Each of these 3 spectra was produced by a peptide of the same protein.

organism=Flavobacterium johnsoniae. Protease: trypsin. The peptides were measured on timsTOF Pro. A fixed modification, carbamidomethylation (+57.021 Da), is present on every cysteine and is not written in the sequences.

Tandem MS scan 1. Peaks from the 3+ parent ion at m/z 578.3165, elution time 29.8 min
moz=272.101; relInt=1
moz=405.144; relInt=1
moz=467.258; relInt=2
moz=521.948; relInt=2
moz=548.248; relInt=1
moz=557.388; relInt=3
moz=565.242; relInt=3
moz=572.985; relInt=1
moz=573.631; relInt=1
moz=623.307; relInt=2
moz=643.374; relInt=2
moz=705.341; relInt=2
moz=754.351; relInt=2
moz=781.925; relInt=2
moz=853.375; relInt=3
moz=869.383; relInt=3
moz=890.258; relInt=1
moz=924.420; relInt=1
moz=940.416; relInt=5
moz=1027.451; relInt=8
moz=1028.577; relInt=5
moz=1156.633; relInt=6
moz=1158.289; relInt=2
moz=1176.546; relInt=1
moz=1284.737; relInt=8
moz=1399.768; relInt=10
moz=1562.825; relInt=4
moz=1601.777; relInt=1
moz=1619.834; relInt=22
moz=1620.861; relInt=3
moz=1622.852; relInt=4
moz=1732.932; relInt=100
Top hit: LGYDKQLNEDLRIR (confidence 99%)
Peak identities:
1732.932: p
1619.834: y13
1399.768: y11
1284.737: y10
1156.633: y9
1028.577: y8
1562.825: y12
557.388: y4
781.925: y12^2+
467.258: y11^3+
1176.546: b10

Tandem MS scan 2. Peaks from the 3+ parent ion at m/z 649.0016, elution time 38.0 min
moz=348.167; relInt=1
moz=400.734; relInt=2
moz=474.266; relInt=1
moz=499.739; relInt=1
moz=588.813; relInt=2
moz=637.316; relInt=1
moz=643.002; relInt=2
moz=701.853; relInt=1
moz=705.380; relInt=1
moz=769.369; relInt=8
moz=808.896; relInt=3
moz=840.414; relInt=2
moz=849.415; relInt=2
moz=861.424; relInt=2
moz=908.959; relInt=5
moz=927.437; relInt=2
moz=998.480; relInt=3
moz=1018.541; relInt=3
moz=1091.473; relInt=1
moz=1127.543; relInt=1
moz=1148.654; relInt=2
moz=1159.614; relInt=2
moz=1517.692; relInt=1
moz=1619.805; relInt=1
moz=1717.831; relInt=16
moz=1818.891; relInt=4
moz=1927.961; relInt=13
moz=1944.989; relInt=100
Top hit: KVTVDKFEASAGWFMTK (confidence 99%)
Peak identities:
1944.989: p
1717.831: y15
769.369: y6
908.959: y16^2+
998.480: y9
808.896: y14^2+
1018.541: b9
849.415: b15^2+
1159.614: b11-17
927.437: y8
588.813: b11^2+
840.414: y7
400.734: b7-18^2+
643.002: p-18^3+
701.853: y12^2+
348.167: y5-17^2+
474.266: b8^2+
1517.692: y13
499.739: y9^2+

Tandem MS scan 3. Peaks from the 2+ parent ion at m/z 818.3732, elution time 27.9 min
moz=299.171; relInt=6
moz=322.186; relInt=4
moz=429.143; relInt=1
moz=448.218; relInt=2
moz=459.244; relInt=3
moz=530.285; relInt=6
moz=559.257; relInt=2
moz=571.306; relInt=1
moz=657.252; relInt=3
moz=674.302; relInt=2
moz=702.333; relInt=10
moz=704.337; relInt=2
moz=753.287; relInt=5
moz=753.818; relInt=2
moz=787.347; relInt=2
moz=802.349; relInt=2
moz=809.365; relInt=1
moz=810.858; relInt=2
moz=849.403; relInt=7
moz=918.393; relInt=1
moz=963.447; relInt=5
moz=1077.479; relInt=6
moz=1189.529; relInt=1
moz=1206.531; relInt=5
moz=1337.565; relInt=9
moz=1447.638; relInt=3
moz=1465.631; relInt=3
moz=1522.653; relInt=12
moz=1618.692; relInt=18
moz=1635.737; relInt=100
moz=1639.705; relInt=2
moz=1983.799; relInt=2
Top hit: IGQMENNFGDAHFR (confidence 99%)
Peak identities:
1635.737: p
1522.653: y13
702.333: y6
1337.565: y11
849.403: y7
299.171: b3
1077.479: y9
530.285: y4
1206.531: y10
963.447: y8
322.186: y2
459.244: y3
1447.638: y12-18
1465.631: y12
559.257: b5
787.347: b7
809.365: p-18^2+

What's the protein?
Porin (SAMN05444388_101124, A0A1M5FVJ1).

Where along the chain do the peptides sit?
IGQMENNFGDAHFR (168-181), LGYDKQLNEDLRIR (255-268), KVTVDKFEASAGWFMTK (420-436).

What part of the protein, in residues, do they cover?
45 out of 483 residues (9%).